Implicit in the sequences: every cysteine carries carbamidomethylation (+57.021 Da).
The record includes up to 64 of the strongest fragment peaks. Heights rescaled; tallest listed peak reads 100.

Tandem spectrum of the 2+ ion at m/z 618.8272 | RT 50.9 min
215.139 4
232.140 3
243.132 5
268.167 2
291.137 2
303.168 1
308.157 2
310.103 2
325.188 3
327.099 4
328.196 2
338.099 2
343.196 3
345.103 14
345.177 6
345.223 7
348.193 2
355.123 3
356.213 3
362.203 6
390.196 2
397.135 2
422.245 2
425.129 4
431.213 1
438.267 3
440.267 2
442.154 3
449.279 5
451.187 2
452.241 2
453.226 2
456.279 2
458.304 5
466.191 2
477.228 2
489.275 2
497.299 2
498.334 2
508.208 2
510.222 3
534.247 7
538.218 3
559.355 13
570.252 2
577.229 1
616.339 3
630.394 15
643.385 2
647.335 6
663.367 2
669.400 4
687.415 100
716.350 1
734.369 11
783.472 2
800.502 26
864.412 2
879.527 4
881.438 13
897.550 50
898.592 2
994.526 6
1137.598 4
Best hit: LEIFSLGDQSK 0.99
Precursor error: +0.1 ppm
Bonds covered: 7 of 10
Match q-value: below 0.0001
Species: Arabidopsis thaliana
Order not shown by the fragments: L1-E2, Q9-K11
What each peak is:
215.139 4 a2
232.140 3 n/a
243.132 5 b2
268.167 2 n/a
291.137 2 n/a
303.168 1 n/a
308.157 2 n/a
310.103 2 n/a
325.188 3 n/a
327.099 4 n/a
328.196 2 n/a
338.099 2 n/a
343.196 3 n/a
345.103 14 n/a
345.177 6 y3-NH3
345.223 7 n/a
348.193 2 n/a
355.123 3 n/a
356.213 3 b3
362.203 6 y3
390.196 2 n/a
397.135 2 n/a
422.245 2 n/a
425.129 4 n/a
431.213 1 n/a
438.267 3 n/a
440.267 2 n/a
442.154 3 n/a
449.279 5 n/a
451.187 2 n/a
452.241 2 n/a
453.226 2 n/a
456.279 2 n/a
458.304 5 n/a
466.191 2 n/a
477.228 2 y4
489.275 2 n/a
497.299 2 n/a
498.334 2 n/a
508.208 2 n/a
510.222 3 n/a
534.247 7 y5
538.218 3 n/a
559.355 13 n/a
570.252 2 n/a
577.229 1 n/a
616.339 3 n/a
630.394 15 n/a
643.385 2 n/a
647.335 6 y6
663.367 2 n/a
669.400 4 n/a
687.415 100 n/a
716.350 1 y7-H2O
734.369 11 y7
783.472 2 n/a
800.502 26 n/a
864.412 2 y8-NH3
879.527 4 n/a
881.438 13 y8
897.550 50 n/a
898.592 2 n/a
994.526 6 y9
1137.598 4 n/a

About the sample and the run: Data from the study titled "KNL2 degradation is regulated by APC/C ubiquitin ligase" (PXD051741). In terms of species, the sample is from Arabidopsis thaliana. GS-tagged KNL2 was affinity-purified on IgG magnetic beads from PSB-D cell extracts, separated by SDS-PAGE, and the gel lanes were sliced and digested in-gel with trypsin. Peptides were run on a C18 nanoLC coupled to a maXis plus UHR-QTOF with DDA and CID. The sample: extract: IgG bead affinity purification, in-gel tryptic digest. Cleavage enzyme: trypsin. The measurements were made on maXis.